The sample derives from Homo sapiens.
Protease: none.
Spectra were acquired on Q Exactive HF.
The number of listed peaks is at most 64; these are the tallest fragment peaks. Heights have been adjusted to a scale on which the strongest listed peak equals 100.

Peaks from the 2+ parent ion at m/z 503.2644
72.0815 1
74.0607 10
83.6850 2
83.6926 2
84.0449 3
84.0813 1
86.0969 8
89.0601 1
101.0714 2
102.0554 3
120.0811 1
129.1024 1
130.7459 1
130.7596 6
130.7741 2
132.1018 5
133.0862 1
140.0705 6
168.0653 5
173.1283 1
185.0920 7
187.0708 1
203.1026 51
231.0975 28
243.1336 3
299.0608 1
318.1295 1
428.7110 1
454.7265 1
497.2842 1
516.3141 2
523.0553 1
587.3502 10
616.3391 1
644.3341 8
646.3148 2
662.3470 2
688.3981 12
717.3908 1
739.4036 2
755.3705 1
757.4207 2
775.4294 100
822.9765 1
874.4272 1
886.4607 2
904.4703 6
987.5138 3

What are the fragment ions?
132.1018 y1 +L | 516.3141 y4 +RVE | 587.3502 y5 +A | 688.3981 y6 +T | 775.4294 y7 +S | 904.4703 y8 +E | 231.0975 b2 +TE | 318.1295 b3 +S | 646.3148 b6 +TAR | 874.4272 b8 +VE | 243.1336 y2-H2O | 757.4207 y7-H2O | 886.4607 y8-H2O | 428.7110 b8-H2O^2 | 74.0607 a1 | 203.1026 a2 | 72.0815 immonium V | 84.0449 immonium E-H2O | 86.0969 immonium L/I | 102.0554 immonium E

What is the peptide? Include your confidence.
TESTARVEL
Est. probability: 99%

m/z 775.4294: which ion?
That peak, m/z 775.4294, is y7: the last 7 residues (STARVEL), charge 1+.

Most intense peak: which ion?
The ion at m/z 775.4294 is y7, corresponding to the last 7 residues (STARVEL), charge 1+.